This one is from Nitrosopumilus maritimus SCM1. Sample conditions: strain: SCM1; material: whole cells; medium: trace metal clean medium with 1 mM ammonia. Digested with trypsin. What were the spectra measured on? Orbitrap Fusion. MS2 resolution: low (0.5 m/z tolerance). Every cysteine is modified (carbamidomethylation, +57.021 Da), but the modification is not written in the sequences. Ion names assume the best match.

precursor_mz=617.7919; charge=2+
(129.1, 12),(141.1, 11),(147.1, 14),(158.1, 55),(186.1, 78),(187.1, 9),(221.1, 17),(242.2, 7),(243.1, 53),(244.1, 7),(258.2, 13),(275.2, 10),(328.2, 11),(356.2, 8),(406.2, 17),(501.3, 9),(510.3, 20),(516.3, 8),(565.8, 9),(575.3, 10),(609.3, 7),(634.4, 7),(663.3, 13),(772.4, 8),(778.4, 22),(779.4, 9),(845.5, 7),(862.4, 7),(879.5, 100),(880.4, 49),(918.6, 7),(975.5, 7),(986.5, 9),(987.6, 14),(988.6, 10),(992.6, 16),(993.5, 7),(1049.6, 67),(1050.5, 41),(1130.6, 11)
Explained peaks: 147.1 is y_1; 275.2 is y_2; 406.2 is y_3; 663.3 is y_5; 778.4 is y_6; 879.5 is y_7; 992.6 is y_8; 1049.6 is y_9; 186.1 is b_2; 243.1 is b_3; 356.2 is b_4; 129.1 is y_1-H2O; 258.2 is y_2-NH3; 516.3 is y_4-H2O; 862.4 is y_7-NH3; 975.5 is y_8-NH3; 158.1 is a_2; 328.2 is a_4; 779.4 is y_6 isotope; 880.4 is y_7 isotope; 993.5 is y_8 isotope; 1050.5 is y_9 isotope
Likeliest peptide: NAGITDEQMQK
Posterior probability: 99%
Also possible: -
Elemental formula: C49H83N15O20S; Error: +2.7 ppm; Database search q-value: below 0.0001; Observed mass: 1233.569 Da